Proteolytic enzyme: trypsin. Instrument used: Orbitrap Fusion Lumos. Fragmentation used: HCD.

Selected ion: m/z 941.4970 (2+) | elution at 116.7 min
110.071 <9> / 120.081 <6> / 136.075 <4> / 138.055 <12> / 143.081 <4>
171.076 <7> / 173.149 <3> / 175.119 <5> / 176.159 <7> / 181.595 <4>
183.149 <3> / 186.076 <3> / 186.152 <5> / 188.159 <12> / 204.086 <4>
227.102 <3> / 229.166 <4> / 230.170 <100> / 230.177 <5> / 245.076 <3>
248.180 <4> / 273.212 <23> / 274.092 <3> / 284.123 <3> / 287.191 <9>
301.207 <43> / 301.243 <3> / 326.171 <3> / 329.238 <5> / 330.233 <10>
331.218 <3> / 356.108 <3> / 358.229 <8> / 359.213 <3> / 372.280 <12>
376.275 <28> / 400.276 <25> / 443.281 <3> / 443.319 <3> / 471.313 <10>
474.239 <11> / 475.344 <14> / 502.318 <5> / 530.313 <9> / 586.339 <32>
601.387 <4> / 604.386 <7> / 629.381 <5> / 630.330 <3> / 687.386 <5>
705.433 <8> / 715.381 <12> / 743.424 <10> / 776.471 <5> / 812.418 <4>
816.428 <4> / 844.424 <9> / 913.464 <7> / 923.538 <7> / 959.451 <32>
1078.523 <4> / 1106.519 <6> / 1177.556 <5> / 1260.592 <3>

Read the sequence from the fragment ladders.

Precursor (2+) at m/z 941.4970: neutral mass 1880.979 Da.

Reading from the C-terminal end, the y series starts at water plus a proton (19.018):
y1 376.275: +357.257 = K(+229.16)
y2 475.344: +99.069 = V
y3 604.386: +129.042 = E
y4 705.433: +101.047 = T
y5 776.471: +71.038 = A
y6 923.538: +147.067 = F
How far from the last y ion to MH+? 958.45 = a gap of unknown composition

b ladder from the N-terminus, baseline proton = 1.007:
b1 301.207: +300.200 = A with the terminal +229.16
b2 400.276: +99.069 = V
b3 471.313: +71.037 = A
b4 586.339: +115.026 = D
b5 715.381: +129.042 = E
b6 844.424: +129.043 = E
b7 959.451: +115.027 = D
b8 1106.519: +147.068 = F
b9 1177.556: +71.037 = A

Spectrum assigned to [TMT6plex]-AVADEEDFATEVK[TMT6plex] (calc. 1880.977 Da).

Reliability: 0.99
Peak labels:
120.08: imm F
230.17: intact tag
245.08: DE internal
273.21: a1
301.21: b1
372.28: a2
376.28: y1
400.28: b2
443.32: a3
471.31: b3
475.34: y2
586.34: b4
604.39: y3
687.39: a5
705.43: y4
715.38: b5
776.47: y5
816.43: a6
844.42: b6
923.54: y6
959.45: b7
1078.52: a8
1106.52: b8
1177.56: b9
1260.59: b10-H2O